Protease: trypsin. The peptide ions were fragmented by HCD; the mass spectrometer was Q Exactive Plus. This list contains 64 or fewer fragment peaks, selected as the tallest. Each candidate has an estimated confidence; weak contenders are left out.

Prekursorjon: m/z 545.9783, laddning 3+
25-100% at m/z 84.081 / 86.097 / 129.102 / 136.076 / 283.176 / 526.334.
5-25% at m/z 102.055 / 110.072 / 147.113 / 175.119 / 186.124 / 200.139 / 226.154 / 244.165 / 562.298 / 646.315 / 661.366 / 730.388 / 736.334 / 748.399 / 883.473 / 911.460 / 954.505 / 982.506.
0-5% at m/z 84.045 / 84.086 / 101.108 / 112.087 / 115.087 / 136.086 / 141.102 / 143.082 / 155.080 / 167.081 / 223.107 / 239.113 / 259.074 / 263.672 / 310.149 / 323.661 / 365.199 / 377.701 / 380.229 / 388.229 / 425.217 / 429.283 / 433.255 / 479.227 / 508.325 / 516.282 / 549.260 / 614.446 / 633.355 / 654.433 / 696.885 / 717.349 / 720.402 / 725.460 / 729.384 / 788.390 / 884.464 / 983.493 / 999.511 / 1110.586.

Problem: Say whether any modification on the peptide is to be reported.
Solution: None to report.

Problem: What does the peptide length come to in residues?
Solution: Its length is 14 residues.

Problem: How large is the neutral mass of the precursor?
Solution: Multiplying (m/z − 1.00728) by 3 gives a neutral mass of 1634.913 Da.

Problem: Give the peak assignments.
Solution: 84.05 -> E-18 immonium | 84.08 -> K-17 immonium | 86.10 -> L/I immonium | 101.11 -> K immonium | 102.06 -> E immonium | 112.09 -> R-17 immonium | 129.10 -> y1-18 | 136.08 -> Y immonium | 147.11 -> y1 | 226.15 -> y2-18 | 244.17 -> y2 | 263.67 -> y5^2 | 283.18 -> internal KPG | 380.23 -> internal PGKP | 429.28 -> y4 | 433.26 -> b3 | 526.33 -> y5 | 562.30 -> b4 | 654.43 -> y6 | 661.37 -> b5 | 696.89 -> b12^2 | 720.40 -> a6 | 725.46 -> y7 | 730.39 -> b6-18 | 748.40 -> b6 | 883.47 -> a7 | 911.46 -> b7 | 954.51 -> a8 | 982.51 -> b8 | 1110.59 -> b9

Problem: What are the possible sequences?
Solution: RLYEVSYAKPGKPK
Reliability: 99%
Probable second peptide in the scan: THAPASGNLAAPSSAER [z=3] - 175.12 -> y1 | 239.11 -> b2 | 310.15 -> b3 | 549.26 -> y5 | 646.32 -> y6 | 717.35 -> y7 | 736.33 -> b8 | 788.39 -> y8